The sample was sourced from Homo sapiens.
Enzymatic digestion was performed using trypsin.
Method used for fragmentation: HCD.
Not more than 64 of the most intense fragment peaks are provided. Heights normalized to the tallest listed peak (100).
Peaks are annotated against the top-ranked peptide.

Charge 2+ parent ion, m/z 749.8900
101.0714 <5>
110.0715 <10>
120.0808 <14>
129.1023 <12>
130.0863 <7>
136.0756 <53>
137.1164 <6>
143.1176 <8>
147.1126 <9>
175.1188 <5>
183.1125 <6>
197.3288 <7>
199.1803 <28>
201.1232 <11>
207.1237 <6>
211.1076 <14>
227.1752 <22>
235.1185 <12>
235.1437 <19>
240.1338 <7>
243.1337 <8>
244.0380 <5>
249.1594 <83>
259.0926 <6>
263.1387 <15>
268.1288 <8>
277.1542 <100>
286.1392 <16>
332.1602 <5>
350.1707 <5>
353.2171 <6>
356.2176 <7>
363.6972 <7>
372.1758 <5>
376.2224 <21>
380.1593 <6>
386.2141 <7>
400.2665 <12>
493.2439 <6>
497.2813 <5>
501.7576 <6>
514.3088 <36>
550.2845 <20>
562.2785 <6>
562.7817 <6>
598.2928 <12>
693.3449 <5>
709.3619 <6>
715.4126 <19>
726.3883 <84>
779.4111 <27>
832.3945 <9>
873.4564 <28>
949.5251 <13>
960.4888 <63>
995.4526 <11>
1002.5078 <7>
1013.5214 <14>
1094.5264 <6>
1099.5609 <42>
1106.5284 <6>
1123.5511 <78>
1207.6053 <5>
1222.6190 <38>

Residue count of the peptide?
The peptide has 12 residues.

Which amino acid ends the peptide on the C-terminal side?
Lysine, i.e. K.

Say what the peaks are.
{"147.1126": "y1 +K", "400.2665": "y3 +PR", "514.3088": "y4 +N", "726.3883": "y6 +PD", "363.6972": "y6 2+", "873.4564": "y7 +F", "960.4888": "y8 +S", "1123.5511": "y9 +Y", "562.2785": "y9 2+", "1222.6190": "y10 +V", "693.3449": "y11 2+ +Y", "277.1542": "b2 +IY", "376.2224": "b3 +V", "129.1023": "y1-H2O", "130.0863": "y1-NH3", "497.2813": "y4-NH3", "709.3619": "y6-NH3", "1106.5284": "y9-NH3", "249.1594": "a2", "235.1437": "int YV-CO", "263.1387": "int YV", "332.1602": "int SFP", "350.1707": "int VYS", "120.0808": "imm F", "136.0756": "imm Y", "562.7817": "y9 2+ isotope"}

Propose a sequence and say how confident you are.
  IYVYSFPDNPRK (confident, 99%)

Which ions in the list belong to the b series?
b2 and b3.

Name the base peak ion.
m/z 277.1542 is labelled b2, which refers to the first 2 residues (IY), charge 1+.

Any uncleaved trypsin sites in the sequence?
The count is 1, after R11.

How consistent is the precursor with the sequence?
The calculated value is m/z 749.8881, and the resulting error is +2.6 ppm.